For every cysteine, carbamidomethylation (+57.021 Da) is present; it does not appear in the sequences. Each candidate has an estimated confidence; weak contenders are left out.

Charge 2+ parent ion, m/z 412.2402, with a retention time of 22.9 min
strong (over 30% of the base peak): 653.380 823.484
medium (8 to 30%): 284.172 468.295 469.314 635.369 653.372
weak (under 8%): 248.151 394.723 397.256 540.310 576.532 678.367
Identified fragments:
| m/z | ion |
|---|---|
| 284.172 | y2 |
| 397.256 | y3 |
| 468.295 | y4 |
| 540.310 | b6 |
| 653.372 | y6 |
| 823.484 | parent |
Best hit: GIGQAIHK (confidence 0.90)
Chemical formula: C36H62N12O10
Share of listed intensity explained: 51%
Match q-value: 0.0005
Observed mass: 822.466 Da

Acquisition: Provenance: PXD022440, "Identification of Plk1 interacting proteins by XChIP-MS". Sampled organism(s): Xenopus laevis. The sample: material: chromatin immunoprecipitate from sperm nuclei replicated in egg extract; extract: formaldehyde cross-linked chromatin immunoprecipitation, in-gel tryptic digest. Proteolytic enzyme: trypsin. The mass spectrometer was TripleTOF 4600.